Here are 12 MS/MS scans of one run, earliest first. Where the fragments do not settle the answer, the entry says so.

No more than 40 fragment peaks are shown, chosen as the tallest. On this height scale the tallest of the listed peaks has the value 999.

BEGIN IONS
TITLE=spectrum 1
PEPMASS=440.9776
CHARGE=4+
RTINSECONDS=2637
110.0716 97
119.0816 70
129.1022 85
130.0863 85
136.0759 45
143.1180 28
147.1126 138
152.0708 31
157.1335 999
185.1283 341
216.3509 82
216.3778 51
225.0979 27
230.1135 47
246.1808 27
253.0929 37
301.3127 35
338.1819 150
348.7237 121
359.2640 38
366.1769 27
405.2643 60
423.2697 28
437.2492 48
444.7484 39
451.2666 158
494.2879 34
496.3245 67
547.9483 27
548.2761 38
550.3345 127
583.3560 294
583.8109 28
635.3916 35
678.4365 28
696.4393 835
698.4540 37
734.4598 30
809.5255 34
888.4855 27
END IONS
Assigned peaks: y1 +K at 147.1126; y8 at 888.4855; y8^2 at 444.7484; y9^2 +V at 494.2879; b2 +TQ at 230.1135; y1-H2O at 129.1022; y1-NH3 at 130.0863; immonium H at 110.0716; immonium Y at 136.0759
ID: TQIDH[Oxidation]YVGIARDQTK
Certainty: 0.30
Other possibilities: none

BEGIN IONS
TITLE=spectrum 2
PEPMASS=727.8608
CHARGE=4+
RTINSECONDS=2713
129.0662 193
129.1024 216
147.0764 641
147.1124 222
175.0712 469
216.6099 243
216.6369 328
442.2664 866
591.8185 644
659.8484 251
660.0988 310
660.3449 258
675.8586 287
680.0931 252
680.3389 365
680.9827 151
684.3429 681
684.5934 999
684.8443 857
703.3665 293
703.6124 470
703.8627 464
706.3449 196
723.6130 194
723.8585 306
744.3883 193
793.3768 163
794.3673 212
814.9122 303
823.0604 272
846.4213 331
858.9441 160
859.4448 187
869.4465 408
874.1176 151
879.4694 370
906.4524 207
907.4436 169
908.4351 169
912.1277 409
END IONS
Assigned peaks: y1 +K at 147.1124; y4 +PPT at 442.2664; y10^2 at 591.8185; y13^2 +HVS[Phospho] at 793.3768; y24^3 at 912.1277; y24^4 at 684.3429; b2 +SS at 175.0712; b9 at 869.4465; b22^3 at 823.0604; y1-H2O at 129.1024; y12-H3PO4^2 at 675.8586; y13-H3PO4^2 at 744.3883; y15-H3PO4^2 at 858.9441; b7-NH3 at 680.3389; b16-H3PO4^2 at 814.9122; a2 at 147.0764; prec-H3PO4^4 at 703.3665; y24^4 isotope at 684.5934; y24^4 2nd isotope at 684.8443; prec-H3PO4^4 isotope at 703.6124; prec-H3PO4^4 2nd isotope at 703.8627; y15-H3PO4^2 isotope at 859.4448
ID: SSPTPRATAPQTQHVS[Phospho]PMRQVEPPTK
Certainty: 0.85
Other possibilities: none
Formula: C120H199N38O42PS; Organism: Mus musculus; Order taken from the database: P3-A9, P10-Q13, H14-S16, P17-E22, P23-T25

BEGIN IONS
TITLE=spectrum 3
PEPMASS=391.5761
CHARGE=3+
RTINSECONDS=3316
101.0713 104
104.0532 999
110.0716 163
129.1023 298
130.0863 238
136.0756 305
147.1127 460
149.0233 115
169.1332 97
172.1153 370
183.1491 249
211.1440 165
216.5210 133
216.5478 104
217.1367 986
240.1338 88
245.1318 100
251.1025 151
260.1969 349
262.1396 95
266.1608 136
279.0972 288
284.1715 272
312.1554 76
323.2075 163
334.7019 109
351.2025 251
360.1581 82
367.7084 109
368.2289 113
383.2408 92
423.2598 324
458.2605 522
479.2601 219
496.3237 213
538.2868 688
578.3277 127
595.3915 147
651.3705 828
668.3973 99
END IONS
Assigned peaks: y1 +K at 147.1127; y2 +H at 284.1715; y3 +V at 383.2408; y4 +L at 496.3237; y5 +V at 595.3915; b4 at 351.2025; b5 +Q at 479.2601; b6 +V at 578.3277; y1-H2O at 129.1023; y1-NH3 at 130.0863; y2-H2O at 266.1608; a4 at 323.2075; immonium Q at 101.0713; immonium H at 110.0716
ID: PGPVQVVLVHK
Certainty: 0.99
Other possibilities: none
Formula: C55H93N15O13; Organism: Mus musculus; Order taken from the database: P1-V4

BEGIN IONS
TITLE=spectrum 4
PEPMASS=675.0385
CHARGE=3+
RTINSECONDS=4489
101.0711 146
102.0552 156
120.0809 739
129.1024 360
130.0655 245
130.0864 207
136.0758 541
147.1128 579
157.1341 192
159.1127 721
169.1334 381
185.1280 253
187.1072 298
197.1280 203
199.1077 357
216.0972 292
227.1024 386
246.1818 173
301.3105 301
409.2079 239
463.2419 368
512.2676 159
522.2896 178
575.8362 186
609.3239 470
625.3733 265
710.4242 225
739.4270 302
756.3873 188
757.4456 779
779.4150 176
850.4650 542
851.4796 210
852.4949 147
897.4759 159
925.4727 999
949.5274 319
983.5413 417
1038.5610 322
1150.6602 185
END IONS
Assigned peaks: y1 +K at 147.1128; y7 at 739.4270; y8 +L at 852.4949; y11 +GLQ at 1150.6602; y11^2 at 575.8362; y12^2 +V at 625.3733; y14^2 +GL at 710.4242; b2 +SV at 187.1072; y1-H2O at 129.1024; y1-NH3 at 130.0864; a2 at 159.1127; int(SAG) at 216.0972; immonium Q at 101.0711; immonium E at 102.0552
ID: SVEESAGLVGLQLPRQPGGK as its M+1 isotope
Certainty: 0.90
Other possibilities: none
Formula: C87H148N26O29; Organism: Mus musculus; Order taken from the database: S1-V2, E3-A6, G7-L8, G10-Q12, P14-G19

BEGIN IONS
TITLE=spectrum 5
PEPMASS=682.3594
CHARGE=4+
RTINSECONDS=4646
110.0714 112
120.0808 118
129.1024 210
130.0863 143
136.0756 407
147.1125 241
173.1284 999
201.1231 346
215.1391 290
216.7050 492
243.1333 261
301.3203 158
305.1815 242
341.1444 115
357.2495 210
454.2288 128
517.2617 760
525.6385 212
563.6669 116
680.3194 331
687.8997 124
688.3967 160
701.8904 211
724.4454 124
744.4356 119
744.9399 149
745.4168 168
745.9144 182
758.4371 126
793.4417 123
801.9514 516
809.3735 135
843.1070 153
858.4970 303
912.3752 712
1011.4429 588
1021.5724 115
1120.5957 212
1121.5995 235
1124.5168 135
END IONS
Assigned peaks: y1 +K at 147.1125; y3 +GT at 305.1815; y5 +PD at 517.2617; y6 +Y at 680.3194; y7 +E at 809.3735; y8 +C at 912.3752; y9 +V at 1011.4429; y10 +L at 1124.5168; b2 +SL at 201.1231; b9 at 1021.5724; b12^2 +KPE at 688.3967; b13^2 +N at 745.4168; b14^2 +L at 801.9514; b15^2 +L at 858.4970; y1-H2O at 129.1024; y1-NH3 at 130.0863; b14-NH3^2 at 793.4417; a2 at 173.1284; int(PEN) at 341.1444; int(PENL) at 454.2288; immonium H at 110.0714; immonium Y at 136.0756; b13^2 isotope at 745.9144
ID: SLSIVHRDIKPENLLVCEYPDGTK
Certainty: 0.99
Other possibilities: none
Formula: C120H196N32O38S; Organism: Mus musculus; Order taken from the database: S1-L2, S3-I9, K10-E12, P20-D21, G22-T23

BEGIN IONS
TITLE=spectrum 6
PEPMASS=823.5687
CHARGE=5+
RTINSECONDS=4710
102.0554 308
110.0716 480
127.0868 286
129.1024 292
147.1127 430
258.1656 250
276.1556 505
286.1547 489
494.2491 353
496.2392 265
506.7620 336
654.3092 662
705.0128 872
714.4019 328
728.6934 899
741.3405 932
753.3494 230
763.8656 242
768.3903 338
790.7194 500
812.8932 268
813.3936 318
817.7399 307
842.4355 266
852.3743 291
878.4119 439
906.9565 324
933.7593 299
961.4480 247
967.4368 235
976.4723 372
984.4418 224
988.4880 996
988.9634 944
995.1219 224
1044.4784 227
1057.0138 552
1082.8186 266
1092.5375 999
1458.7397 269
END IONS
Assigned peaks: y1 +K at 147.1127; y4 +SFD at 496.2392; y6 +GT at 654.3092; y7 +S at 741.3405; b24^3 at 933.7593; b25^3 +T at 967.4368; y1-H2O at 129.1024; y8-NH3 at 852.3743; b18-H2O^2 at 1044.4784; immonium E at 102.0554; immonium H at 110.0716
ID: TGTLTQNR[Deamidated]MTVAHMWFDNQIHEADTTEDQSGTSFDK
Certainty: 0.35
Other possibilities: TGTLTQNRMTVAHMWFDN[Deamidated]QIHEADTTEDQSGTSFDK (0.10); TGTLTQN[Deamidated]RMTVAHMWFDNQIHEADTTEDQSGTSFDK (0.10)
Same sequence; the site is what is uncertain.

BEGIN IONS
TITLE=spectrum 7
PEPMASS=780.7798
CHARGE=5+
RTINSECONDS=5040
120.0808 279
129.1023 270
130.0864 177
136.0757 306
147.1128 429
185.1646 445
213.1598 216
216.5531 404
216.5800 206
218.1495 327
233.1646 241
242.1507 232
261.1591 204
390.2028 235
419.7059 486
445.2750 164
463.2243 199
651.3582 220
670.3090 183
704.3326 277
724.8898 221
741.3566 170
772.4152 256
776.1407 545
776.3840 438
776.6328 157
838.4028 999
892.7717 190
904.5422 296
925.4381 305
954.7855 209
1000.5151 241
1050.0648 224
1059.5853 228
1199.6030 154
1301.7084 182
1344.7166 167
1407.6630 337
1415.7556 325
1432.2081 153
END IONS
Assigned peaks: y1 +K at 147.1128; y2 +A at 218.1495; y6 at 670.3090; y7 +A at 741.3566; y8 +P at 838.4028; y8^2 at 419.7059; y9 +S at 925.4381; y9^2 at 463.2243; b2 +LV at 213.1598; b20^2 at 1199.6030; b22^3 +YD at 892.7717; b24^3 +AD at 954.7855; y1-H2O at 129.1023; y1-NH3 at 130.0864; b10-NH3 at 1059.5853; a2 at 185.1646; immonium F at 120.0808; immonium Y at 136.0757
ID: LVLIRHGESAWNLENRFSGW[Dioxidation]YDADLSPAGHEEAK
Certainty: 0.15
Other possibilities: LVLIRHGESAW[Dioxidation]NLENRFSGWYDADLSPAGHEEAK (0.15)
Same sequence; the site is what is uncertain.

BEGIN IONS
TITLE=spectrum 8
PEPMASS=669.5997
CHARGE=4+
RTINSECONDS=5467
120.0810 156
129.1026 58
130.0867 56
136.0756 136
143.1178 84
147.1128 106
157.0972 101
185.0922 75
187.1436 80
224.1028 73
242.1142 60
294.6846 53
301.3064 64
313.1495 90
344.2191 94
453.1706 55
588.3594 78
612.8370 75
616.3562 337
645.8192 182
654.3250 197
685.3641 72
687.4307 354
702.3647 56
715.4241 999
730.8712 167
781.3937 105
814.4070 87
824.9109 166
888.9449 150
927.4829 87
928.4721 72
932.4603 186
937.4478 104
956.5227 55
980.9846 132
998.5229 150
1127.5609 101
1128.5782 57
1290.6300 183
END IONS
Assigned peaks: y1 +K at 147.1128; y6 at 685.3641; y7 +E at 814.4070; y8 +L at 927.4829; y9 +A at 998.5229; y10 +E at 1127.5609; y11 +Y at 1290.6300; y11^2 at 645.8192; y12^2 +I at 702.3647; y13^2 +G at 730.8712; y14^2 +T at 781.3937; y15^2 +S at 824.9109; y17^2 +GA at 888.9449; y18^2 +S at 932.4603; y19^2 +P at 980.9846; y19^3 at 654.3250; b6 at 616.3562; b7 +V at 715.4241; b10 +PSG at 956.5227; y1-H2O at 129.1026; y1-NH3 at 130.0867; a2 at 143.1178; a6 at 588.3594; a7 at 687.4307; int(PS-CO) at 157.0972; int(PS) at 185.0922; int(PSG-H2O) at 224.1028; int(PSG) at 242.1142; int(PSGA) at 313.1495; immonium F at 120.0810; immonium Y at 136.0756
ID: GLFRAAVPSGASTGIYEALELRD[Dehydrated]GDK
Certainty: 0.45
Other possibilities: GLFRAAVPSGASTGIYEALELRDGD[Dehydrated]K (0.40)
Same sequence; the site is what is uncertain.
Organism: Mus musculus

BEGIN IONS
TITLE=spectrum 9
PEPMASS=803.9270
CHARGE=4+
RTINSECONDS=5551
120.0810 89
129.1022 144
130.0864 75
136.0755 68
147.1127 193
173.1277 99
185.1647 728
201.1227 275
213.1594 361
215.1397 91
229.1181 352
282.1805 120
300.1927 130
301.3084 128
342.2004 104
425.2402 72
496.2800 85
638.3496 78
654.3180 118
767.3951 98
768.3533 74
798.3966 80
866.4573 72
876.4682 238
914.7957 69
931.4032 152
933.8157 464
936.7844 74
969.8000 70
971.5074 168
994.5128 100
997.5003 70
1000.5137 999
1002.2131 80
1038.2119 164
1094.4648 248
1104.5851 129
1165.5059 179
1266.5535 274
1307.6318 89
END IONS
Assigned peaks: y1 +K at 147.1127; y6 at 638.3496; y7 +E at 767.3951; y8 +V at 866.4573; y9 +M at 997.5003; y24^3 at 876.4682; y25^3 +D at 914.7957; y26^3 +G at 933.8157; y27^3 +I at 971.5074; y28^3 +S at 1000.5137; y29^3 +L at 1038.2119; b2 +VL at 213.1594; b3 +S at 300.1927; y1-H2O at 129.1022; y1-NH3 at 130.0864; b3-H2O at 282.1805; a2 at 185.1647; int(LS-CO) at 173.1277; int(LS) at 201.1227; int(VE) at 229.1181; immonium F at 120.0810
ID: VLSIGDGIARVHGLRNVQAEEMVEFSSGLK as its M+1 isotope
Certainty: 0.80
Other possibilities: VLSIGDGIARVHGLRN[Deamidated]VQAEEMVEFSSGLK (0.10)
Deamidation and a 13C precursor both add about 1 Da.
Organism: Mus musculus

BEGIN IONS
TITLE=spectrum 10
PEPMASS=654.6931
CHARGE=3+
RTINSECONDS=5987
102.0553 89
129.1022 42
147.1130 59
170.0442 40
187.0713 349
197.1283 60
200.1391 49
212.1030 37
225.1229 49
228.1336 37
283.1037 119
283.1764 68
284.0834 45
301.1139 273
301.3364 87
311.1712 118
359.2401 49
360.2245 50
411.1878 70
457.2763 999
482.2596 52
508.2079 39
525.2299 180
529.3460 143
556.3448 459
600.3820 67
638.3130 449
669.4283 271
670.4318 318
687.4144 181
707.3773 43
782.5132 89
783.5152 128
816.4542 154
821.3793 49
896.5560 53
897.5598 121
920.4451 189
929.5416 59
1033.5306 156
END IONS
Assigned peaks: y3 +ALR at 359.2401; y5 +GI at 529.3460; y6 +A at 600.3820; y7 +S at 687.4144; y8 +E at 816.4542; y9 +L at 929.5416; b7 at 821.3793; b8 +V at 920.4451; b9 +L at 1033.5306; b2-H2O at 225.1229; a1 at 102.0553
ID: Q[Deamidated]ISRDYGVLLESAGIALR
Certainty: 0.30
Other possibilities: QISR[Deamidated]DYGVLLESAGIALR (0.10)
Same sequence; the site is what is uncertain.

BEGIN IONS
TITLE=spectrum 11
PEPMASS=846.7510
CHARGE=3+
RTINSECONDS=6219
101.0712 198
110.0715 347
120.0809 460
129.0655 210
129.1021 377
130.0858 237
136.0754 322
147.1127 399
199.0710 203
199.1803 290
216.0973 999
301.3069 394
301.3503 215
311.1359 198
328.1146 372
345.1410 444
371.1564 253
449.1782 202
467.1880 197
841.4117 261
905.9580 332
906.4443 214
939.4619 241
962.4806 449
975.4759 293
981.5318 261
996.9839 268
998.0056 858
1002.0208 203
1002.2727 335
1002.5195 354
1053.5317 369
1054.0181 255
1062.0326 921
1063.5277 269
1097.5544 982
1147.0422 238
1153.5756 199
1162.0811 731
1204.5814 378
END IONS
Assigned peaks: y14^2 at 841.4117; y15^2 +E at 905.9580; y16^2 +I at 962.4806; y17^2 +A at 998.0056; y18^2 +Q at 1062.0326; y19^2 +A at 1097.5544; y20^2 +E at 1162.0811; b2 +TN at 216.0973; b3 +E at 345.1410; b20^2 at 1147.0422; y18-NH3^2 at 1053.5317; y20-NH3^2 at 1153.5756; b2-NH3 at 199.0710; b3-NH3 at 328.1146; immonium Q at 101.0712; immonium Y at 136.0754
ID: TNEAQAIETARAWTRLYAMN[Deamidated]NI
Certainty: 0.30
Other possibilities: TNEAQAIETARAWTRLYAMNN[Deamidated]I (0.10)
Same sequence; the site is what is uncertain.

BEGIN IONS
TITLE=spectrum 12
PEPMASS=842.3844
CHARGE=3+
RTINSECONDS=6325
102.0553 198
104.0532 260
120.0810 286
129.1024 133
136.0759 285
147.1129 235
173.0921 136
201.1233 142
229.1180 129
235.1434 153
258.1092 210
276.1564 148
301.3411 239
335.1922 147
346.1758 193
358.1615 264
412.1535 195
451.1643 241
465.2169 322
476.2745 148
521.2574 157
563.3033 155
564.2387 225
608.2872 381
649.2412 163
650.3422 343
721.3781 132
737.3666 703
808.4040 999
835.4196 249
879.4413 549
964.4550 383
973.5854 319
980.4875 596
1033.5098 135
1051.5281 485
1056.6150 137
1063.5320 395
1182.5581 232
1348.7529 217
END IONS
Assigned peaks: y1 +K at 147.1129; y2 +E at 276.1564; y4 +SL at 476.2745; y5 +S at 563.3033; y7 +SS at 737.3666; y8 +A at 808.4040; y9 +A at 879.4413; y10 +T at 980.4875; y11 +A at 1051.5281; y12 +M at 1182.5581; b3 +LC[Dioxidation]Y at 412.1535; y1-H2O at 129.1024; y11-H2O at 1033.5098; int(AT) at 173.0921; int(SL) at 201.1233; int(LD) at 229.1180; int(EQ) at 258.1092; immonium E at 102.0553; immonium M at 104.0532; immonium F at 120.0810; immonium Y at 136.0759
ID: LC[Dioxidation]YVALDFEQEMATAASSSSLEK
Certainty: 0.85
Other possibilities: none
Formula: C107H169N25O41S2; Order taken from the database: L1-Y3, V4-E11, S20-L21

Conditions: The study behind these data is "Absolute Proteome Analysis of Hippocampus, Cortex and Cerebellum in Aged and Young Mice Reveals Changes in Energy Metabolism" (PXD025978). Organism: Mus musculus. The sample: strain: C57BL/10J; extract: SDS lysate, MED FASP LysC and trypsin digest. Enzyme: trypsin. The fragmentation method was HCD, and the measurements were made on Q Exactive HF.